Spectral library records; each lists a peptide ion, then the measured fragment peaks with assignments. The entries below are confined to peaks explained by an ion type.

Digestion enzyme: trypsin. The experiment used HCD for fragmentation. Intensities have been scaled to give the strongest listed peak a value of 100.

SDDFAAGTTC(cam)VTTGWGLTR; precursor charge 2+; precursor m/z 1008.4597
120.081|6.04[immonium F] 175.119|4.84[y1] 203.066|7.62[b2] 219.112|5.88[internal FA] 235.108|7.97[internal DF-CO]
263.103|4.92[internal DF] 276.167|9.90[y2] 318.094|37.77[b3] 334.140|11.34[internal DFA] 378.130|4.50[internal DDF]
437.165|7.84[a4] 446.273|24.10[y4] 449.170|4.78[internal DDFA] 465.162|5.67[b4] 536.200|11.63[b5]
607.234|8.53[b6] 632.346|7.15[y5] 689.374|17.16[y6] 765.298|4.52[b8] 790.417|17.57[y7]
891.469|43.43[y8] 990.537|18.92[y9] 1150.568|36.43[y10] 1251.617|48.68[y11] 1352.663|28.74[y12]
1409.687|100.00[y13] 1480.724|61.52[y14] 1551.765|20.48[y15]
Probability correct: 99%

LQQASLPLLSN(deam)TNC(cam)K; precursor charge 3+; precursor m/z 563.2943
101.071|5.29[immonium Q] 147.113|5.23[y1] 173.128|5.86[internal SL-CO] 183.149|29.74[internal LP-CO] 200.103|7.06[internal QA]
201.124|4.73[internal SL] 211.144|24.52[internal LP] 242.150|20.91[b2] 257.125|7.68[internal QQ] 307.144|48.56[y2]
324.229|6.67[internal LPL] 370.209|13.05[b3] 421.186|10.42[y3] 441.246|5.55[b4] 510.267|12.18[b5-H2O]
522.234|24.56[y4] 524.259|15.47[y9++] 528.277|11.47[b5] 613.364|4.48[a6] 637.260|32.45[y5]
641.361|47.46[b6] 724.292|100.00[y6] 738.413|7.99[b7] 837.375|53.81[y7] 851.495|14.04[b8]
950.459|14.23[y8] 1047.511|17.47[y9]
Probability correct: 95%